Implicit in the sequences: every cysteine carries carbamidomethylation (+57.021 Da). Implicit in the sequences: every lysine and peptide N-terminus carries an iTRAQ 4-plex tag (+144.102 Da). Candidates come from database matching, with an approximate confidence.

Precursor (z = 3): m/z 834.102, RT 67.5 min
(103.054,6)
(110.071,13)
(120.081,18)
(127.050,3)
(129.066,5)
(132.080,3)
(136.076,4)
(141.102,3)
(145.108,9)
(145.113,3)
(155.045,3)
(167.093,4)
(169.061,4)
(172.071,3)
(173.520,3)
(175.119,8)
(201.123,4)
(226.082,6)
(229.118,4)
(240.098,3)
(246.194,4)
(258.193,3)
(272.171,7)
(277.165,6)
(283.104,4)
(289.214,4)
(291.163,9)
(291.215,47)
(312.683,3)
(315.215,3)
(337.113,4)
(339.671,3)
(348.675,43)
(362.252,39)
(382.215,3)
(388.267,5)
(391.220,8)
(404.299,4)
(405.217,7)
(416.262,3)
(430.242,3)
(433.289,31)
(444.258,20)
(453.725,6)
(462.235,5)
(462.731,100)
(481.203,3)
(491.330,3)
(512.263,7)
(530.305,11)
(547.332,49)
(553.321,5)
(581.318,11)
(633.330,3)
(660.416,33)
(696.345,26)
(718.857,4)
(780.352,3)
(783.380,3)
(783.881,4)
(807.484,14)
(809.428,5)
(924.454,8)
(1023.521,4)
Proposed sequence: LGEHN(deam)IDVLEGNEQFINAAK, 99%
PTMs: deamidation on N5; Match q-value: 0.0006; Source protein: Trypsin (P00761); Position in protein: 58-77; Observed mass: 2499.284 Da; Order taken from the database: L9-E10, G11-N12
Matched peaks:
(103.054,6) unassigned
(110.071,13) immonium H
(120.081,18) immonium F
(127.050,3) unassigned
(129.066,5) unassigned
(132.080,3) unassigned
(136.076,4) unassigned
(141.102,3) unassigned
(145.108,9) tag ion
(145.113,3) unassigned
(155.045,3) unassigned
(167.093,4) unassigned
(169.061,4) unassigned
(172.071,3) internal-GN
(173.520,3) unassigned
(175.119,8) unassigned
(201.123,4) internal-N(deam)I-CO
(226.082,6) unassigned
(229.118,4) internal-N(deam)I
(240.098,3) unassigned
(246.194,4) unassigned
(258.193,3) b1
(272.171,7) unassigned
(277.165,6) unassigned
(283.104,4) unassigned
(289.214,4) unassigned
(291.163,9) b4++
(291.215,47) y1
(312.683,3) unassigned
(315.215,3) b2
(337.113,4) unassigned
(339.671,3) b5-H2O++
(348.675,43) b5++
(362.252,39) y2
(382.215,3) unassigned
(388.267,5) unassigned
(391.220,8) unassigned
(404.299,4) unassigned
(405.217,7) b6++
(416.262,3) a3
(430.242,3) unassigned
(433.289,31) y3
(444.258,20) b3
(453.725,6) b7-H2O++
(462.235,5) unassigned
(462.731,100) b7++
(481.203,3) internal-HN(deam)ID
(491.330,3) unassigned
(512.263,7) b8++
(530.305,11) y4-NH3
(547.332,49) y4
(553.321,5) a4
(581.318,11) b4
(633.330,3) b10++
(660.416,33) y5
(696.345,26) b5
(718.857,4) b12++
(780.352,3) unassigned
(783.380,3) b13++
(783.881,4) b13++ isotope
(807.484,14) y6
(809.428,5) b6
(924.454,8) b7
(1023.521,4) b8

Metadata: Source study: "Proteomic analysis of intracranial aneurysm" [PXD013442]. Sample from Homo sapiens. Sample details: material: brain vessel tissue; groups in itraq mix: control and three intracranial aneurysm subgroups (pooled). Cleaved with trypsin. For these measurements the instrument was LTQ Orbitrap and fragmentation was done by HCD.